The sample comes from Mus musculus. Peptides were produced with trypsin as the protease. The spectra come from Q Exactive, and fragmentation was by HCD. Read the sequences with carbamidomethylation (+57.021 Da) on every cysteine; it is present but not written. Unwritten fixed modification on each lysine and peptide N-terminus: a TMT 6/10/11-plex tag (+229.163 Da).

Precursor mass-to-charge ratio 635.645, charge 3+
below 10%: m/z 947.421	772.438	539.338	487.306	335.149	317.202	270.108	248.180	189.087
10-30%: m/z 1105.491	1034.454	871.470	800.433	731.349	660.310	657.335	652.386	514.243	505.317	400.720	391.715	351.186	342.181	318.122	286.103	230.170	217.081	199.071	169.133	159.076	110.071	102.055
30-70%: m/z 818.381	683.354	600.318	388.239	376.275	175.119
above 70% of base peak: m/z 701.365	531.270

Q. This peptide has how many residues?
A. Length: 16 residues.

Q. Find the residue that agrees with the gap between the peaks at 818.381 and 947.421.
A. Between the peaks lies a gap of 129.040, matching glutamate (E), for which the residue mass is 129.043.

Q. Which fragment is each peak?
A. 701.365 = b5; 531.270 = y4; 600.318 = b4; 683.354 = b5-H2O; 818.381 = y7; 388.239 = b2; 175.119 = y1; 800.433 = b6; 230.170 = whole tag; 660.310 = y5; 731.349 = y6; 1034.454 = y9; 318.122 = y2-NH3; 514.243 = y4-NH3; 102.055 = immonium E; 199.071 = int DT-H2O; 159.076 = int AS; 871.470 = b7; 1105.491 = y10; 217.081 = int DT; 772.438 = a6; 947.421 = y8; 189.087 = int DT-CO; 335.149 = y2; 317.202 = b1

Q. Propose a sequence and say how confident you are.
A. SAPDTVASESAEPVCR
Confidence: 99%

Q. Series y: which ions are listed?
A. y1, y2, y4, y5, y6, y7, y8, y9 and y10.